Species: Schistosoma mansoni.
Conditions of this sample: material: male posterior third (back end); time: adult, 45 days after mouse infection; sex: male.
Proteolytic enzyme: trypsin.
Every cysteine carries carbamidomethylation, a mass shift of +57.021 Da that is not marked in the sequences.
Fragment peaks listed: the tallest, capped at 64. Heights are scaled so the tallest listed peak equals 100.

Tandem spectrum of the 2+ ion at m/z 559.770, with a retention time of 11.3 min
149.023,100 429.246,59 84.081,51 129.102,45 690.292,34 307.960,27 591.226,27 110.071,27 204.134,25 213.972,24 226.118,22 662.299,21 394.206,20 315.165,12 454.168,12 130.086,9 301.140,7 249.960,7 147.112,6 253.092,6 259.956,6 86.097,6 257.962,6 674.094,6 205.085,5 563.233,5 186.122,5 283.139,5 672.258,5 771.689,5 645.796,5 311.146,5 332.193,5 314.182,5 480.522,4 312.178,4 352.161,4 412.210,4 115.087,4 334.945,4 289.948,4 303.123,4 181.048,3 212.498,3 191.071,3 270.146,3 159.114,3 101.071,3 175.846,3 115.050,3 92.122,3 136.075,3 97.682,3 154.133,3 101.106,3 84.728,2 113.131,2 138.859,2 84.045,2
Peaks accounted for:
* 147.112 = y1 +K
* 204.134 = y2 +G
* 332.193 = y3 +Q
* 429.246 = y4 +P
* 115.050 = b2 +GG
* 454.168 = b5 +SHD
* 591.226 = b6 +H
* 690.292 = b7 +V
* 129.102 = y1-H2O
* 130.086 = y1-NH3
* 186.122 = y2-H2O
* 314.182 = y3-H2O
* 315.165 = y3-NH3
* 563.233 = a6
* 662.299 = a7
* 283.139 = int(PQG)
* 352.161 = int(DHV)
* 84.045 = imm Q-NH3
* 84.081 = imm K-NH3
* 101.071 = imm Q
* 101.106 = imm K
* 110.071 = imm H
Hits:
* GGSHDHVPQGK: 99%
Calculated mass: 1117.5265 Da
Bond coverage: 7 of 10
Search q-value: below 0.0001
Neutral mass: 1117.525 Da
Order not shown by the fragments: S3-D5